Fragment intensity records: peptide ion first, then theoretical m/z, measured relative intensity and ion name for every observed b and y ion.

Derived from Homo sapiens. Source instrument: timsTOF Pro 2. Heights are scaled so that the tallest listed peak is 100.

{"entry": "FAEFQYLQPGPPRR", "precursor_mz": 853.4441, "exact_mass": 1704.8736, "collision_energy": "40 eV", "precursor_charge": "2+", "m_z": [348.1554, 428.2728, 495.2238, 525.3256, 582.3470, 679.3998, 786.3457, 807.4584, 899.4298, 1027.4884, 1358.7328], "rel": [74, 64, 17, 13, 78, 100, 47, 34, 16, 13, 38], "annotation": ["b_3", "y_3", "b_4", "y_4", "y_5", "y_6", "b_6", "y_7", "b_7", "b_8", "y_11"]}

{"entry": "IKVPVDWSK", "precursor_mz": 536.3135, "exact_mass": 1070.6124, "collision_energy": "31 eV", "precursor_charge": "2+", "m_z": [234.1448, 341.2547, 420.2242, 535.2511, 634.3195, 652.4028, 731.3723, 830.4407, 958.5356], "rel": [33, 8, 41, 34, 16, 32, 100, 29, 14], "annotation": ["y_2", "b_3", "y_3", "y_4", "y_5", "b_6", "y_6", "y_7", "y_8"]}

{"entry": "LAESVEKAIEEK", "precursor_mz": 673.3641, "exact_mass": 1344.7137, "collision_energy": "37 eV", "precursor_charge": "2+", "m_z": [276.1554, 314.1711, 401.2031, 405.1980, 500.2715, 518.2820, 589.3192, 629.3141, 717.4141, 757.4091, 828.4462, 846.4567, 941.5302, 945.5251, 1032.5571, 1070.5729, 1161.5997, 1199.6154, 1232.6368], "rel": [62, 59, 11, 64, 11, 22, 100, 23, 74, 42, 65, 81, 29, 67, 45, 22, 76, 37, 23], "annotation": ["y_2", "b_3", "b_4", "y_3", "b_5", "y_4", "y_5", "b_6", "y_6", "b_7", "b_8", "y_7", "b_9", "y_8", "y_9", "b_10", "y_10", "b_11", "y_11"]}

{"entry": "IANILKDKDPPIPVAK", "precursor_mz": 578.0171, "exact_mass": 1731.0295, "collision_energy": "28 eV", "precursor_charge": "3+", "m_z": [361.2340, 412.2554, 414.2711, 506.2953, 540.3084, 604.3559, 624.4079, 653.4344, 659.8901, 717.4399, 721.4607, 768.4614, 774.4614, 809.9800, 836.4876, 896.5564, 1011.5833, 1079.6095, 1320.7886], "rel": [100, 75, 56, 42, 93, 55, 49, 49, 49, 87, 69, 47, 85, 75, 55, 18, 18, 56, 18], "annotation": ["y_7(2+)", "b_4", "y_4", "b_9(2+)", "y_10(2+)", "y_11(2+)", "y_6", "b_6", "b_12(2+)", "y_13(2+)", "y_7", "b_7", "y_14(2+)", "y_15(2+)", "y_8", "b_8", "b_9", "y_10", "y_12"]}

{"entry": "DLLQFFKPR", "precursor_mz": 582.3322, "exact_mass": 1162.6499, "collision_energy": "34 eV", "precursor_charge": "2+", "m_z": [342.2024, 470.2609, 547.3351, 694.4035, 822.4621, 935.5461], "rel": [100, 56, 100, 78, 44, 41], "annotation": ["b_3", "b_4", "y_4", "y_5", "y_6", "y_7"]}

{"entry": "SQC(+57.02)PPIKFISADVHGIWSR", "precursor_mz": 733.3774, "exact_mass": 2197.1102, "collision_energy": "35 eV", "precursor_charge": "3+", "m_z": [378.2010, 485.2487, 561.3143, 618.3358, 672.8345, 683.3181, 863.4754, 912.0018, 992.0171, 1040.5272], "rel": [100, 64, 32, 10, 58, 36, 12, 31, 9, 9], "annotation": ["y_6(2+)", "y_8(2+)", "y_4", "y_5", "b_12(2+)", "b_6", "y_15(2+)", "y_16(2+)", "y_17(2+)", "y_9"]}